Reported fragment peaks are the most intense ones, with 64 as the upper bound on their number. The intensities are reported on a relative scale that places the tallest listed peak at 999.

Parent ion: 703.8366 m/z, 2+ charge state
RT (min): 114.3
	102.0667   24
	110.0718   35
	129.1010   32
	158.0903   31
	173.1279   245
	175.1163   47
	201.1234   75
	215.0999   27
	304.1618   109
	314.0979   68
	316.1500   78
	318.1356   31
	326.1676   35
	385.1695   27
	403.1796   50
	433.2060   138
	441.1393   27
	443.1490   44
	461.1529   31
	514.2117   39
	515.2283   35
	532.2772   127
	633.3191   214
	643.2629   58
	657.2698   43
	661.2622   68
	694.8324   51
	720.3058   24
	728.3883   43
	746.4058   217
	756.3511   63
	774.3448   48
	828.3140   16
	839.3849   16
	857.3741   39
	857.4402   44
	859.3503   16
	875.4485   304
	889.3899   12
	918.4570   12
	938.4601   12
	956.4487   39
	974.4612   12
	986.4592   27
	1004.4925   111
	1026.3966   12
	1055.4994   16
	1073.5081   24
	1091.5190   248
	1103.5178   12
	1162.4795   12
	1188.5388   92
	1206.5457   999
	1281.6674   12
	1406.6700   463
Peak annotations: y(1)-NH3 = 158.0903; a(2) = 173.1279; y(1) = 175.1163; b(2) = 201.1234; y(2) = 304.1618; b(3) = 316.1500; b(4)-H2O = 385.1695; b(4) = 403.1796; y(3) = 433.2060; int(DSEE) = 461.1529; b(5)-H2O = 514.2117; y(4) = 532.2772; y(5) = 633.3191; b(6)-H2O = 643.2629; b(6) = 661.2622; p-H2O++ = 694.8324; y(6)-H2O = 728.3883; y(6) = 746.4058; b(7)-H2O = 756.3511; b(7) = 774.3448; b(8)-H2O = 857.3741; y(7)-H2O = 857.4402; y(7) = 875.4485; b(9)-H2O = 956.4487; b(9) = 974.4612; y(8)-H2O = 986.4592; y(8) = 1004.4925; y(9)-H2O = 1073.5081; y(9) = 1091.5190; b(10) = 1103.5178; y(10)-H2O = 1188.5388; y(10) = 1206.5457; p = 1406.6700
Plausible peptides:
1. TVDSEELTVEER: 99%
Formula: C57H95N15O26
Calculated monoisotopic mass: 1405.6573 Da
Mass error: +1.0 ppm
Intensity explained: 88%
Order not shown by the fragments: T1-V2

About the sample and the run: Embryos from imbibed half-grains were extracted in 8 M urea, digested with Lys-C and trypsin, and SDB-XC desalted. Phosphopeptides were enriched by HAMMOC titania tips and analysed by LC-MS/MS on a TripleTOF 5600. The sample: organism: Hordeum vulgare; strain: Golden Promise; material: embryo; extract: phosphopeptide enrichment (HAMMOC, titania). Proteins were proteolysed with trypsin. Acquisition instrument: TripleTOF 5600.